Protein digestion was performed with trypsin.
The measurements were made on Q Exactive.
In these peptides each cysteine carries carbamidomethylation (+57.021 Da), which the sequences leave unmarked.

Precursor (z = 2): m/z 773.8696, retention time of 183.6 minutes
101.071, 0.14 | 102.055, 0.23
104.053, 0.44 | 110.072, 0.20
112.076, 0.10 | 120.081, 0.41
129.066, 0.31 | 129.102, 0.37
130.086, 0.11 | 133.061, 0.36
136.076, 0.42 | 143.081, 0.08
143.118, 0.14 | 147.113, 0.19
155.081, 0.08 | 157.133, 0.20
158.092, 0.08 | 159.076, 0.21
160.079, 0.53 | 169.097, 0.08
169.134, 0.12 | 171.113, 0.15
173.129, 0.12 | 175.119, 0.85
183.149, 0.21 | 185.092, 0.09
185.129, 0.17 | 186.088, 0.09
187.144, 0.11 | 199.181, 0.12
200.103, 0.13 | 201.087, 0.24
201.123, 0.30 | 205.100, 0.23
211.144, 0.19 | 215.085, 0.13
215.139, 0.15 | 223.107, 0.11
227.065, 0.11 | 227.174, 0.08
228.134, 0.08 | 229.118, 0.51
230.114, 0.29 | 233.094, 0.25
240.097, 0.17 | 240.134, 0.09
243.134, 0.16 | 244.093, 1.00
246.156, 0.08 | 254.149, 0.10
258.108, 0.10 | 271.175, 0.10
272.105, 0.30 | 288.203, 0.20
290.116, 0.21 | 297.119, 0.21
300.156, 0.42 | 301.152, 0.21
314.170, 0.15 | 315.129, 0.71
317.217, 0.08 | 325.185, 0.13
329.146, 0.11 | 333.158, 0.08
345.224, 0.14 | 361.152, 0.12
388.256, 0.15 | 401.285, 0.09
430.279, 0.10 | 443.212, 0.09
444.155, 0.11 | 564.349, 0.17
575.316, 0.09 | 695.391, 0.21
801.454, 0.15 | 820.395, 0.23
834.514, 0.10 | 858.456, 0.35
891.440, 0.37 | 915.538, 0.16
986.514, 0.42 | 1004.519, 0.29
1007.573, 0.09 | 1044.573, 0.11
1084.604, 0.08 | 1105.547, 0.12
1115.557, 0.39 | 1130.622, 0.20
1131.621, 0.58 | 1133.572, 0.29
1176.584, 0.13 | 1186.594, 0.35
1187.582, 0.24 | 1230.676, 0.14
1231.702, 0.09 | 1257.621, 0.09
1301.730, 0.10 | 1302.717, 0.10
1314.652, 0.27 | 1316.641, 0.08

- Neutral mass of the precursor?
  1545.725 Da, which is the difference m/z − 1.00728 multiplied by 2.

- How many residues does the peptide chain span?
  Peptide length = 13 residues.

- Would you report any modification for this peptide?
  Nope.

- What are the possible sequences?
  MTGAAEQYMYILR
Estimated confidence: almost certain
Also possible: -

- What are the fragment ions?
  101.071: imm Q
102.055: imm E
104.053: imm M
136.076: imm Y
158.092: y1-NH3
175.119: y1
200.103: int. GAA
205.100: a2
215.085: b2-H2O
230.114: int. TGA
233.094: b2
271.175: y2-NH3
272.105: b3-H2O
288.203: y2
290.116: b3
301.152: int. TGAA
329.146: int. AEQ
333.158: a4
361.152: b4
401.285: y3
564.349: y4
695.391: y5
858.456: y6
986.514: y7
1115.557: y8
1186.594: y9
1257.621: y10
1314.652: y11
Likely also present: DQAVSELNQLTGIR [z=2] - b2 244.093, b3 315.129, y3 345.224, y7 801.454, y10 1130.622